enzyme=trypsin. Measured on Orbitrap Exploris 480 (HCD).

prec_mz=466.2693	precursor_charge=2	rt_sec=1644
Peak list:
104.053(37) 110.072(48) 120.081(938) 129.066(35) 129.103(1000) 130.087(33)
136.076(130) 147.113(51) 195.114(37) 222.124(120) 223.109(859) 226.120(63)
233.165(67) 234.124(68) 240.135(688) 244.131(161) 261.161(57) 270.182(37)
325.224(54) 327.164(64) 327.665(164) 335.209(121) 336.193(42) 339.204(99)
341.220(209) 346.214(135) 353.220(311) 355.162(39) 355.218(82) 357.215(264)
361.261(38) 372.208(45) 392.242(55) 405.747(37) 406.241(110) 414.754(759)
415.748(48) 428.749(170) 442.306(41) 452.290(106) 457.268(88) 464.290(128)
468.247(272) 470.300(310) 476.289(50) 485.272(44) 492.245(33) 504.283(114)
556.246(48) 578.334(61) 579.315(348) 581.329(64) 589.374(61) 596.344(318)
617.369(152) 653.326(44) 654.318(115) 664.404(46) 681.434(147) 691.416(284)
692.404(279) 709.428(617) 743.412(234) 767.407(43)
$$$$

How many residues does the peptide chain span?
Peptide length = 8 residues.

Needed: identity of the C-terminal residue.
Glycine, i.e. G.

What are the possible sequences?
(pyro)-QKIDKIFG (very high)

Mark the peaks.
| m/z | ion |
|---|---|
| 120.081 | imm. F |
| 222.124 | b2-H2O |
| 223.109 | y2 |
| 233.165 | int(IF-CO) |
| 240.135 | b2 |
| 244.131 | int(DK) |
| 261.161 | int(IF) |
| 325.224 | a3 |
| 335.209 | b3-H2O |
| 336.193 | y3 |
| 346.214 | b6-H2O++ |
| 353.220 | b3 |
| 355.218 | b6++ |
| 357.215 | int(KID) |
| 428.749 | b7++ |
| 464.290 | y4 |
| 468.247 | b4 |
| 470.300 | int(IDKI) |
| 504.283 | int(DKIF) |
| 578.334 | b5-H2O |
| 579.315 | y5 |
| 596.344 | b5 |
| 681.434 | a6 |
| 691.416 | b6-H2O |
| 692.404 | y6 |
| 709.428 | b6 |

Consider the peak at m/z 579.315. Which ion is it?
The ion y5 accounts for m/z 579.315: the last 5 residues (DKIFG), charge 1+.